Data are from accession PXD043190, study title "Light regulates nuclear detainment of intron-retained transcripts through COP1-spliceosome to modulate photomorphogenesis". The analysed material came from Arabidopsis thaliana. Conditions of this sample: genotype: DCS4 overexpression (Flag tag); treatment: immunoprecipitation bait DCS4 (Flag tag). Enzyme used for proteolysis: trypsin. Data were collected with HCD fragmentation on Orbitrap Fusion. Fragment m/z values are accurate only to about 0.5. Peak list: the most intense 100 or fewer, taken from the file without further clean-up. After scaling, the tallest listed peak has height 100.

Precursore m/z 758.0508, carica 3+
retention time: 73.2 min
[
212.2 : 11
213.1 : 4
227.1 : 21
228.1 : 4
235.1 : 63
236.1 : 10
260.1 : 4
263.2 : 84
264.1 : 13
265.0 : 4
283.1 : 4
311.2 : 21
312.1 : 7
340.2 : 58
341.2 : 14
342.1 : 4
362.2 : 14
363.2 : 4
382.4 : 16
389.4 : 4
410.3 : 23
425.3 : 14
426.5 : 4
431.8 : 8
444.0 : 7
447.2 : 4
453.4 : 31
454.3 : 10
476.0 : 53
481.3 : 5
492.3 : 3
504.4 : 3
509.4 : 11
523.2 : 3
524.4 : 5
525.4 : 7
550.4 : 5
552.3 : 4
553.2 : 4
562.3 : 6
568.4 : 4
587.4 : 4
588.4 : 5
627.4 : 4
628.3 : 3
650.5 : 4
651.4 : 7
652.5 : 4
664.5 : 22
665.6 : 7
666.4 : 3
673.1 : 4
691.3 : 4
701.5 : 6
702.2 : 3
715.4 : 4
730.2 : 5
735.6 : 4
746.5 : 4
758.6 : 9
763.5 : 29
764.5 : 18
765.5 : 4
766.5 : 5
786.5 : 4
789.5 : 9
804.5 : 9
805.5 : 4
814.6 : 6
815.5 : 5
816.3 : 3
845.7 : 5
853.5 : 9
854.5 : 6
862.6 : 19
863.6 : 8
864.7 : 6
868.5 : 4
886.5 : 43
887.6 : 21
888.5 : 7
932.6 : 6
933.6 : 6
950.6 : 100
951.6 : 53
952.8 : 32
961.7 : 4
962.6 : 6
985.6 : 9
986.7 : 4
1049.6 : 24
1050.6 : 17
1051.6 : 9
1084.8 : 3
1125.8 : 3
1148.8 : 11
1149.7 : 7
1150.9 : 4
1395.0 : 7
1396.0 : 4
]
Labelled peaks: 389.4 [y3]; 504.4 [y4]; 651.4 [y5]; 766.5 [y6]; 853.5 [y7]; 950.6 [y8]; 476.0 [y8(2+)]; 1049.6 [y9]; 1148.8 [y10]; 730.2 [y13(2+)]; 263.2 [b2]; 362.2 [b3]; 588.4 [b5]; 701.5 [b6]; 814.6 [b7]; 932.6 [y8-H2O]; 235.1 [a2]; 363.2 [b3 isotope]; 652.5 [y5 isotope]; 854.5 [y7 isotope]; 951.6 [y8 isotope]; 1050.6 [y9 isotope]; 1149.7 [y10 isotope]
Candidate peptides:
1. DFVPELIPNVVVPSDM[Oxidation]DELK - near certain
Explained intensity: 41%; Cleavages seen: 13 of 19; Observed mass: 2271.131 Da; Peptide ends: one end was not made by the enzyme; Order not shown by the fragments: D1-F2, P4-E5, P8-V10, E18-K20